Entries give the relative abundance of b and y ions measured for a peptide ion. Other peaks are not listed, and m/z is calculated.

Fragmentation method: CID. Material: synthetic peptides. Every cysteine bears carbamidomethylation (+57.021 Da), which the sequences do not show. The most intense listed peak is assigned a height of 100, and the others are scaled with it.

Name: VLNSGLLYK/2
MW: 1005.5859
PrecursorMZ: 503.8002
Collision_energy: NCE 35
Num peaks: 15
213.160 26 b2
310.176 6 y2
327.203 5 b3
397.724 3 y7++
414.235 4 b4
423.260 4 y3
454.266 5 y8++
536.344 1 y4
584.340 2 b6
593.366 9 y5
680.398 17 y6
697.424 2 b7
794.441 100 y7
860.488 2 b8
907.525 6 y8

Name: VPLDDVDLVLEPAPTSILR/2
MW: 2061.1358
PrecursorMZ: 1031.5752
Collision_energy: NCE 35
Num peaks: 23
425.239 2 b4
488.319 1 y4
540.266 7 b5
639.335 3 b6
686.420 11 y6
754.362 8 b7
757.457 2 y7
854.509 100 y8
867.446 18 b8
966.514 22 b9
982.041 3 y18++
983.552 48 y9
1079.598 11 b10
1096.636 59 y10
1195.704 20 y11
1208.641 31 b11
1308.789 8 y12
1376.731 3 b13
1423.816 11 y13
1522.884 3 y14
1637.911 2 y15
1752.938 2 y16
1888.031 2 b18

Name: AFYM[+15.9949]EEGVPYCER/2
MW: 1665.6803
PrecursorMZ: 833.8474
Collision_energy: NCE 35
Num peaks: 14
464.192 3 y3
529.212 1 b4
643.263 1 y10++
658.254 2 b5
724.308 100 y5
787.297 5 b6
798.329 2 y12++
823.377 2 y6
844.318 2 b7
880.398 11 y7
943.387 60 b8
1009.441 3 y8
1138.483 3 y9
1203.503 3 b10

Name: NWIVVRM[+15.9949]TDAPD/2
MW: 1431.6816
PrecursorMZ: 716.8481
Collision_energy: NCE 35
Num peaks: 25
231.098 28 y2
301.130 6 b2
302.135 8 y3
384.729 3 b6++
414.214 12 b3
417.162 6 y4
458.247 2 b7++
460.711 2 y8++
513.282 8 b4
518.209 3 y5
566.787 12 y10++
601.803 11 b10++
612.350 7 b5
650.329 30 b11++
659.827 16 y11++
665.245 6 y6
768.452 5 b6
821.346 12 y7
915.487 4 b7
920.414 12 y8
1016.535 8 b8
1019.483 16 y9
1131.562 19 b9
1132.567 20 y10
1202.599 100 b10

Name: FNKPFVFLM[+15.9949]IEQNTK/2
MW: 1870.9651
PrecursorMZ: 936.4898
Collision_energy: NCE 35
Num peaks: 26
362.203 2 y3
390.214 6 b3
487.266 2 b4
490.262 10 y4
619.305 11 y5
619.826 4 y10++
634.335 6 b5
732.389 14 y6
733.403 22 b6
741.887 7 y12++
805.934 49 y13++
862.956 4 y14++
863.437 8 b14++
879.424 16 y7
880.472 16 b7
992.508 17 y8
993.556 18 b8
1139.577 43 y9
1140.591 20 b9
1238.645 13 y10
1253.675 6 b10
1382.718 12 b11
1385.713 6 y11
1482.766 100 y12
1510.776 4 b12
1624.819 2 b13

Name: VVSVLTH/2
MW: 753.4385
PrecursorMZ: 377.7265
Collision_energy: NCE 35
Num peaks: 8
199.144 36 b2
257.124 1 y2
286.176 3 b3
370.208 4 y3
469.277 3 y4
498.329 1 b5
556.309 100 y5
655.377 2 y6

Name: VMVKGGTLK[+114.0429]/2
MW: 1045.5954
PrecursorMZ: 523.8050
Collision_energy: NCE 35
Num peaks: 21
231.116 37 b2
261.156 79 y1
295.169 1 y5++
330.185 13 b3
337.189 1 b7++
359.216 4 y6++
374.240 28 y2
393.731 9 b8++
408.751 22 y7++
458.280 41 b4
474.271 26 y8++
475.287 11 y3
515.301 60 b5
532.309 3 y4
572.323 9 b6
589.330 36 y5
673.370 16 b7
717.425 37 y6
786.454 82 b8
816.494 100 y7
947.534 8 y8

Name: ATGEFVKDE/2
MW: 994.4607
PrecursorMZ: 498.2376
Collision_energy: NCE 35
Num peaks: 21
148.060 3 y1
173.092 28 b2
230.114 3 b3
263.087 17 y2
319.163 3 y5++
359.156 26 b4
367.198 2 b7++
383.685 6 y6++
391.182 56 y3
412.195 31 y7++
424.711 15 b8++
462.719 28 y8++
490.251 38 y4
506.225 6 b5
605.293 37 b6
637.319 78 y5
733.388 17 b7
766.362 13 y6
823.383 100 y7
848.415 20 b8
924.431 3 y8

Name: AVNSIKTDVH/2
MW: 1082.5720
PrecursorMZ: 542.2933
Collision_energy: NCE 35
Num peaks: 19
156.077 6 y1
171.113 2 b2
255.145 50 y2
285.156 2 b3
370.172 2 y3
372.188 2 b4
400.219 2 y7++
457.241 30 y8++
464.759 23 b9++
471.220 10 y4
485.272 10 b5
506.775 8 y9++
599.315 7 y5
712.399 6 y6
714.414 2 b7
799.431 6 y7
829.441 100 b8
913.474 10 y8
928.510 20 b9

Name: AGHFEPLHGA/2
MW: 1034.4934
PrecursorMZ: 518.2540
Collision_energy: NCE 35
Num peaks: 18
247.640 7 y5++
266.125 16 b3
284.135 14 y3
385.695 8 y7++
397.219 3 y4
413.193 13 b4
445.219 82 b8++
454.225 100 y8++
473.730 37 b9++
482.735 23 y9++
494.272 31 y5
542.236 20 b5
623.315 13 y6
639.289 2 b6
752.373 24 b7
770.383 32 y7
889.432 3 b8
907.442 1 y8

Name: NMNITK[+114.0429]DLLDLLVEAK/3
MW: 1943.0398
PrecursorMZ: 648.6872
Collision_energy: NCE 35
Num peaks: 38
218.150 17 y2
246.091 18 b2
336.718 3 y6++
347.193 20 y3
360.134 19 b3
408.705 2 b6++
446.261 73 y4
450.774 7 y8++
466.219 3 b7++
473.218 44 b4
507.316 4 y9++
522.761 15 b8++
559.345 65 y5
564.829 6 y10++
574.265 15 b5
579.303 29 b9++
636.816 74 b10++
672.429 26 y6
685.898 27 y11++
693.358 57 b11++
736.422 59 y12++
749.900 54 b12++
787.456 100 y7
792.964 48 y13++
799.435 13 b13++
816.403 9 b6
849.985 83 y14++
863.956 18 b14++
899.474 18 b15++
900.540 48 y8
915.506 7 y15++
931.430 9 b7
1013.624 3 y9
1044.514 10 b8
1128.651 3 y10
1157.598 2 b9
1272.625 4 b10
1498.793 2 b12